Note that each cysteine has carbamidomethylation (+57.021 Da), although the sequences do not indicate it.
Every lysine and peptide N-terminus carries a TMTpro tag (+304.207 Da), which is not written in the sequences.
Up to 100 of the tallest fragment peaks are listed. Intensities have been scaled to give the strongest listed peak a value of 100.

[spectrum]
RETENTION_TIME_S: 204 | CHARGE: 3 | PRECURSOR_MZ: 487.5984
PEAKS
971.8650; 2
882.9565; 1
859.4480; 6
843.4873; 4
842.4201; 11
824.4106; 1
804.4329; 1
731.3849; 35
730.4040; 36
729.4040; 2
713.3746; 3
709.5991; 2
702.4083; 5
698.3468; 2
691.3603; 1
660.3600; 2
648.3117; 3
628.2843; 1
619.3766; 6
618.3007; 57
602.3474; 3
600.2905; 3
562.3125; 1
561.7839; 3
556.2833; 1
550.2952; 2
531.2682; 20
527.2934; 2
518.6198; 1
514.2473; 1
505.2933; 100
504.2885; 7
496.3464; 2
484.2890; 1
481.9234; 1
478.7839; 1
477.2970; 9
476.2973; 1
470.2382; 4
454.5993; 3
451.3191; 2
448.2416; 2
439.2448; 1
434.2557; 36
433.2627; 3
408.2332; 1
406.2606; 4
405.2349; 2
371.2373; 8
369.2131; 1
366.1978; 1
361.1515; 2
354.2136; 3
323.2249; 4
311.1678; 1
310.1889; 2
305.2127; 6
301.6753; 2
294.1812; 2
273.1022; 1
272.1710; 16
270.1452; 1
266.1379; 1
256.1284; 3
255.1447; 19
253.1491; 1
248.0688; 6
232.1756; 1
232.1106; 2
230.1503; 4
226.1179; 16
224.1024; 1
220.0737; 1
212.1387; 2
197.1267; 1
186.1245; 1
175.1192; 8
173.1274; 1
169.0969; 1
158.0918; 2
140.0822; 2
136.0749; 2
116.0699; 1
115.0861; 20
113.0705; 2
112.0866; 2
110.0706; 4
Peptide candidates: {"EAPQISCVPR": "99%"}
Molecular formula: C56[13C]7H106N16[15N]2O19S | Calculated mass: 1459.7778 Da | Precursor error: -3.0 ppm | Matched intensity: 78% | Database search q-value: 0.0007 | Precursor neutral mass: 1459.773 Da | Specificity: one end was not made by the enzyme
Matched peaks: immonium R-NH3 = 112.0866, y1-NH3 = 158.0918, internal-AP = 169.0969, y1 = 175.1192, y3^2+ = 186.1245, internal-VP = 197.1267, internal-SC-CO = 220.0737, internal-PQ = 226.1179, internal-SC = 248.0688, y2-NH3 = 255.1447, y4^2+ = 266.1379, y2 = 272.1710, tag ion = 305.2127, y3-NH3 = 354.2136, internal-ISC = 361.1515, y6^2+ = 366.1978, y3 = 371.2373, a1 = 406.2606, b1 = 434.2557, y8-NH3^2+ = 470.2382, a2 = 477.2970, prec-NH3^3+ = 481.9234, b2 = 505.2933, y4-NH3 = 514.2473, y4 = 531.2682, y5-H2O = 600.2905, b3 = 602.3474, y5 = 618.3007, a4 = 702.4083, b4-NH3 = 713.3746, b4 = 730.4040, y6 = 731.3849, y7-NH3 = 842.4201, b5 = 843.4873, y7 = 859.4480

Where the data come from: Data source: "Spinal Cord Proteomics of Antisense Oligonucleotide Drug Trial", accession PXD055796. Taxonomy: Homo sapiens. Recorded for this sample: run type: fraction series; material: spinal cord tissue; extract: high-pH reversed-phase peptide fraction; fraction: 62. enzyme=trypsin. MS/MS on Orbitrap Astral, fragmentation by HCD.